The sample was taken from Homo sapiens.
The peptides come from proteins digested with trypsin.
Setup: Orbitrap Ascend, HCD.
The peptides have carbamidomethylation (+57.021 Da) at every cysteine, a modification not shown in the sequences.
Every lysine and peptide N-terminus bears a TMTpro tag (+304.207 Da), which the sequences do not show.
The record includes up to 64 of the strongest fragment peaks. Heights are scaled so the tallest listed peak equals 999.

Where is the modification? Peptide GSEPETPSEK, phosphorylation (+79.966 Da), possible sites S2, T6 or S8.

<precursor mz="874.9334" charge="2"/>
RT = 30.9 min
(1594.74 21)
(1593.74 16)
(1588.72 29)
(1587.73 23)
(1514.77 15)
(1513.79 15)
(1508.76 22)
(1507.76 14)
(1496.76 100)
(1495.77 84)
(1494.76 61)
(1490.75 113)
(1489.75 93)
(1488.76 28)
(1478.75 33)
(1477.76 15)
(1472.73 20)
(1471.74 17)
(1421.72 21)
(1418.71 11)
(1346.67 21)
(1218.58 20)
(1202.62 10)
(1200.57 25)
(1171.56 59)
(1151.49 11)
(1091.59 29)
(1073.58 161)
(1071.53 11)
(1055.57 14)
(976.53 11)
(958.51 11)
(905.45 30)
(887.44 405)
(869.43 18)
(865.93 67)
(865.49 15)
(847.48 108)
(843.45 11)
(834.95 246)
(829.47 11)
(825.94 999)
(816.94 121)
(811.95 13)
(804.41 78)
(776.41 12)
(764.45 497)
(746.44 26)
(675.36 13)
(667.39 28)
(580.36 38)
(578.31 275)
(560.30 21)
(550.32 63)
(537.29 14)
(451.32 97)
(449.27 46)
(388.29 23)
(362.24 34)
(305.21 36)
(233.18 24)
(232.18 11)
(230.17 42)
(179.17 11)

site: T6 | peptide: GSEPET(+79.97)PSEK. y3 at 667.39 and y4 at 764.45: consistent with T6, not with S8. Compatible with b3 at 578.31, b5 at 804.41 and y7 at 1171.56: T6. Not compatible: S2.

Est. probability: 0.99
Fragment ions:
intact tag: 305.21
b1: 362.24
b2: 449.27
y1: 451.32
y7-H3PO4++: 537.29
a3: 550.32
b3-H2O: 560.30
b3: 578.31
y2: 580.36
y3: 667.39
b4: 675.36
y4-H2O: 746.44
y4: 764.45
a5: 776.41
b5: 804.41
precursor-H3PO4++: 825.94
y5-H3PO4: 847.48
precursor-H2O++: 865.93
b6-H3PO4: 887.44
y6-H3PO4: 976.53
b8-H3PO4: 1071.53
y7-H3PO4: 1073.58
b8-H2O: 1151.49
y7: 1171.56
b9-H3PO4: 1200.57
y8-H3PO4: 1202.62